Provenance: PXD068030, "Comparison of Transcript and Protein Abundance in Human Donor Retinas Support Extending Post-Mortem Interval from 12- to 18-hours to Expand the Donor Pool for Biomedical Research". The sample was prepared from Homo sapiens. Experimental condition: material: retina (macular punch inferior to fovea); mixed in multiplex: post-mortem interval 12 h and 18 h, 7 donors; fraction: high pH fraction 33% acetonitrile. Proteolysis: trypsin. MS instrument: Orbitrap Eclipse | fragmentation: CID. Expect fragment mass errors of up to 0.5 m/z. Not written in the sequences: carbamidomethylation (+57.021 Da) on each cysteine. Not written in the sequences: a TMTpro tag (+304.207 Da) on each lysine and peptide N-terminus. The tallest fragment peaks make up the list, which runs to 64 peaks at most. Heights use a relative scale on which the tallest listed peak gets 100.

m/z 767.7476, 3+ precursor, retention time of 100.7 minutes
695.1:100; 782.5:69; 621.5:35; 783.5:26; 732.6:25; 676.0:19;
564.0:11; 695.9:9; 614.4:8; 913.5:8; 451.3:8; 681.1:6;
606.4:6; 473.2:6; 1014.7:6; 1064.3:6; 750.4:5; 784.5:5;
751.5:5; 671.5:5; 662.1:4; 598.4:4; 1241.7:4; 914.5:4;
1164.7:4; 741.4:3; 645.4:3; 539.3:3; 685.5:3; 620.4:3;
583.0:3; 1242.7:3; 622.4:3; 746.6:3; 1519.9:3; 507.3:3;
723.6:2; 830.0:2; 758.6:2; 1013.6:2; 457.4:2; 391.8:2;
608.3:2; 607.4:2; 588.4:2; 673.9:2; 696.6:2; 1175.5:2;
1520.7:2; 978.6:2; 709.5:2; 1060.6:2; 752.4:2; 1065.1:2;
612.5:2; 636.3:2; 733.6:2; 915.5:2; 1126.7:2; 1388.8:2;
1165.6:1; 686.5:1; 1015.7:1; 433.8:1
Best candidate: TSIYPFLDFMPSPQVVR
Match confidence: 0.99
Mods: only the fixed ones | Formula: C102[13C]7H166N22[15N]2O28S | Theoretical neutral mass: 2300.2200 Da | Intensity explained: 64% | Species: Homo sapiens
What each peak is: [(391.8, "y7^2"), (457.4, "y8^2"), (564.0, "b7^2"), (598.4, "y5"), (606.4, "b3"), (607.4, "b3 iso1"), (621.5, "b8^2"), (685.5, "y6"), (686.5, "y6 iso1"), (695.1, "b9^2"), (741.4, "a4"), (782.5, "y7"), (783.5, "y7 iso1"), (913.5, "y8"), (914.5, "y8 iso1"), (1013.6, "b6"), (1014.7, "b15^2"), (1060.6, "y9"), (1126.7, "b7"), (1241.7, "b8"), (1242.7, "b8 iso1"), (1388.8, "b9"), (1519.9, "b10"), (1520.7, "b10 iso1")]